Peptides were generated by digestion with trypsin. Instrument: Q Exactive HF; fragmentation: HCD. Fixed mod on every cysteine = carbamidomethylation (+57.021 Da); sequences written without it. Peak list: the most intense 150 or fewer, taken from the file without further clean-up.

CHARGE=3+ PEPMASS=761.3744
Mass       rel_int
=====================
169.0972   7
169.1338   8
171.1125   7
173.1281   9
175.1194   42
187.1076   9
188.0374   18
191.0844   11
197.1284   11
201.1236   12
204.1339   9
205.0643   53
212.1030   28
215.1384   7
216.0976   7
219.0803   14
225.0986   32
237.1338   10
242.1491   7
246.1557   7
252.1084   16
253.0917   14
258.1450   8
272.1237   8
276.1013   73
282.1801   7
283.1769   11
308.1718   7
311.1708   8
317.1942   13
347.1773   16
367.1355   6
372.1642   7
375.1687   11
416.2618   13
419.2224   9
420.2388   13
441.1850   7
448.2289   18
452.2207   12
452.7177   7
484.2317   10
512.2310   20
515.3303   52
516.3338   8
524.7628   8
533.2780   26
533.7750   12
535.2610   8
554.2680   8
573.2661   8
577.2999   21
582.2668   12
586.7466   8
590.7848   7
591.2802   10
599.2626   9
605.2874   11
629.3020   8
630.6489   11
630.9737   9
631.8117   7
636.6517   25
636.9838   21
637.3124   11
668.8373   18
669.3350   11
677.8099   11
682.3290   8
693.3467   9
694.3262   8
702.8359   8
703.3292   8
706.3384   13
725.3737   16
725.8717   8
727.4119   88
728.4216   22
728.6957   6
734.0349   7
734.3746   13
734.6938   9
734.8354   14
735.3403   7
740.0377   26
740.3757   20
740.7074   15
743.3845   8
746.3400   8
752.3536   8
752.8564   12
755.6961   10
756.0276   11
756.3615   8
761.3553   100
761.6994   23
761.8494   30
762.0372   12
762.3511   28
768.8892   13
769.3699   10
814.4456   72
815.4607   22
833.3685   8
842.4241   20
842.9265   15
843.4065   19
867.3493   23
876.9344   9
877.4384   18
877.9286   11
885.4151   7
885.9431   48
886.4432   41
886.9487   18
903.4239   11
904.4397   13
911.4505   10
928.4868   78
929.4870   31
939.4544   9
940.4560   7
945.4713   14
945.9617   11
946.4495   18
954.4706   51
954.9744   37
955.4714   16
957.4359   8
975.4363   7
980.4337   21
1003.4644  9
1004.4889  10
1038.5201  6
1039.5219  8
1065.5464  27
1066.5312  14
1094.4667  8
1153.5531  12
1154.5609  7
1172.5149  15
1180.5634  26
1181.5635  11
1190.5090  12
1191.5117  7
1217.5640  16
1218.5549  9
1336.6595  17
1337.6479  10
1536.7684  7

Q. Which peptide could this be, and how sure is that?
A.
1) GM[Oxidation]AVHSFSIGVDHNSPDVVAAR - confident, 99%

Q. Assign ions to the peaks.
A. 175.12 -> y1; 246.16 -> y2; 317.19 -> y3; 416.26 -> y4; 515.33 -> y5; 727.41 -> y7; 814.45 -> y8; 928.49 -> y9; 1065.55 -> y10; 533.28 -> y10²⁺; 1180.56 -> y11; 590.78 -> y11²⁺; 1336.66 -> y13; 668.84 -> y13²⁺; 725.37 -> y14²⁺; 1536.77 -> y15; 768.89 -> y15²⁺; 842.42 -> y16²⁺; 885.94 -> y17²⁺; 954.47 -> y18²⁺; 1039.52 -> y20²⁺; 205.06 -> b2; 276.10 -> b3; 375.17 -> b4; 512.23 -> b5; 599.26 -> b6; 746.34 -> b7; 833.37 -> b8; 946.45 -> b9; 1003.46 -> b10; 1217.56 -> b12; 677.81 -> b13²⁺; 734.84 -> b14²⁺; 911.45 -> y9-NH3; 524.76 -> y10-NH3²⁺; 582.27 -> y11-NH3²⁺; 631.81 -> y12-NH3²⁺; 876.93 -> y17-H2O²⁺; 877.44 -> y17-NH3²⁺; 945.47 -> y18-H2O²⁺; 212.10 -> b3-CH4SO; 311.17 -> b4-CH4SO; 448.23 -> b5-CH4SO; 535.26 -> b6-CH4SO; 682.33 -> b7-CH4SO; 347.18 -> a4; 484.23 -> a5; 740.04 -> precursor-CH4SO³⁺; 755.70 -> precursor-NH3³⁺; 171.11 -> internal AV; 173.13 -> internal SI-CO; 191.08 -> internal M[Oxidation]A-CO; 201.12 -> internal SI; 219.08 -> internal M[Oxidation]A; 225.10 -> internal HS; 237.13 -> internal VH; 242.15 -> internal VAA; 252.11 -> internal HN; 253.09 -> internal DH; 258.15 -> internal SIG; 272.12 -> internal GVD; 308.17 -> internal AVH; 367.14 -> internal DHN; 372.16 -> internal HSF; 516.33 -> y5 M+1; 533.78 -> y10²⁺ M+1; 669.34 -> y13²⁺ M+1; 725.87 -> y14²⁺ M+1; 728.42 -> y7 M+1; 735.34 -> b14²⁺ M+1; 740.38 -> precursor-CH4SO³⁺ M+1; 740.71 -> precursor-CH4SO³⁺ M+2; 756.03 -> precursor-NH3³⁺ M+1; 756.36 -> precursor-NH3³⁺ M+2; 842.93 -> y16²⁺ M+1; 886.44 -> y17²⁺ M+1; 886.95 -> y17²⁺ M+2; 929.49 -> y9 M+1; 954.97 -> y18²⁺ M+1; 955.47 -> y18²⁺ M+2; 1181.56 -> y11 M+1

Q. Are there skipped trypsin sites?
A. No missed cleavages.

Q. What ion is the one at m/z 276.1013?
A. The peak at m/z 276.1013 is b3: the first 3 residues (GMA), charge 1+.

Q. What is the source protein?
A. Asparagine synthetase [glutamine-hydrolyzing] (asns-2, Q21463, Caenorhabditis elegans), residues 257 to 278.